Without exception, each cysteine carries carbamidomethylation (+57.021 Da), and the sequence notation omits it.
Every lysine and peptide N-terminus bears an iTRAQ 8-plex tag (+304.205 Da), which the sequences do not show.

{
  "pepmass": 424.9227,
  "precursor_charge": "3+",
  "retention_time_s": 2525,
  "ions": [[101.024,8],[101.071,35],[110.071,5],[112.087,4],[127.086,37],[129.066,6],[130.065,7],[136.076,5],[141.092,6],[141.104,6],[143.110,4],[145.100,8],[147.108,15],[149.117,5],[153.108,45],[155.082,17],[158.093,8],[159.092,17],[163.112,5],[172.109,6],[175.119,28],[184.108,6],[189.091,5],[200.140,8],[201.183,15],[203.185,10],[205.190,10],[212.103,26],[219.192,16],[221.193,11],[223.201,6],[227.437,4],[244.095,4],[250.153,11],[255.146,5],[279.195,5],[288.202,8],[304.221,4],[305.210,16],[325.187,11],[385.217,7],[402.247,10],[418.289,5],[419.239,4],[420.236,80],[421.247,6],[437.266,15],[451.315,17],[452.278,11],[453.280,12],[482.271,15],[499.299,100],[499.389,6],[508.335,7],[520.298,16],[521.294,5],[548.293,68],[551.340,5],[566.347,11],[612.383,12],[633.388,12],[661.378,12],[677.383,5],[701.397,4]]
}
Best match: DQLLPNLR
Certainty: confident
PTMs: only the fixed ones
Calculated mass: 1271.7504 Da
Matched intensity: 54%
Stretches of unproven order: none
Marked peaks: 101.071 (Q immonium), 112.087 (R-NH3 immonium), 158.093 (y1-NH3), 175.119 (y1), 184.108 (int(PN-CO)), 212.103 (int(PN)), 250.153 (y4 2+), 288.202 (y2), 305.210 (whole tag), 325.187 (int(LPN)), 385.217 (y3-NH3), 402.247 (y3), 420.236 (b1), 482.271 (y4-NH3), 499.299 (y4), 520.298 (a2), 548.293 (b2), 612.383 (y5), 633.388 (a3), 661.378 (b3)

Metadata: Sampled organism(s): Capra hircus. The sample: strain: Anhui white goat; material: ovary; itraq mix: prepubertal and pubertal ovaries. Protease used: trypsin. Tandem mass spectra were obtained on Q Exactive HF.